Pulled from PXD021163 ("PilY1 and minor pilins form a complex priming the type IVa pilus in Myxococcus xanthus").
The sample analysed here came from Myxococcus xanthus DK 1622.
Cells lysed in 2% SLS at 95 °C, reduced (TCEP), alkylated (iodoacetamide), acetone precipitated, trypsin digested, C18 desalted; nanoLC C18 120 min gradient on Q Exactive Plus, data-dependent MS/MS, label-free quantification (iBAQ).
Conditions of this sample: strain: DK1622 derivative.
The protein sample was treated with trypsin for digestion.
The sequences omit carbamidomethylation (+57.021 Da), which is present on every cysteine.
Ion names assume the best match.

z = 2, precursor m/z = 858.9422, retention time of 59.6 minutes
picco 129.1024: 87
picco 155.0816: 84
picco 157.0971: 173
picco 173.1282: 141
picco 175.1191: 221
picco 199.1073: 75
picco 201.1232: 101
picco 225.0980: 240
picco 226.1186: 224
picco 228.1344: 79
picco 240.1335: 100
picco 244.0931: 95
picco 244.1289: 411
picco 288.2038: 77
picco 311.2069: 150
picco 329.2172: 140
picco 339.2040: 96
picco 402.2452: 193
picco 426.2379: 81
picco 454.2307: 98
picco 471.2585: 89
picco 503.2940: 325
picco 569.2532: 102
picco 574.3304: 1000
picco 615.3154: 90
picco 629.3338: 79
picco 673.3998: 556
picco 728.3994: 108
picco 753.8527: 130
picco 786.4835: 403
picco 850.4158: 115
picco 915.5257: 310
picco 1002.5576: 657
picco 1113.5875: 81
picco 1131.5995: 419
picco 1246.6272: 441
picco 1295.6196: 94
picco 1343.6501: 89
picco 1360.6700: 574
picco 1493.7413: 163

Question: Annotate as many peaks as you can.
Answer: 175.1191 y1 | 288.2038 y2 | 402.2452 y3 | 503.2940 y4 | 574.3304 y5 | 673.3998 y6 | 786.4835 y7 | 915.5257 y8 | 1002.5576 y9 | 1131.5995 y10 | 1246.6272 y11 | 1360.6700 y12 | 157.0971 b2 | 244.1289 b3 | 471.2585 b5 | 1113.5875 y10-H2O | 1343.6501 y12-NH3 | 226.1186 b3-H2O | 339.2040 b4-H2O | 454.2307 b5-NH3 | 569.2532 b6-NH3 | 129.1024 a2 | 173.1282 SL-CO internal | 201.1232 SL internal | 228.1344 LN internal

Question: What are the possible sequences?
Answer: VGSLNDESELVATNLR, 99%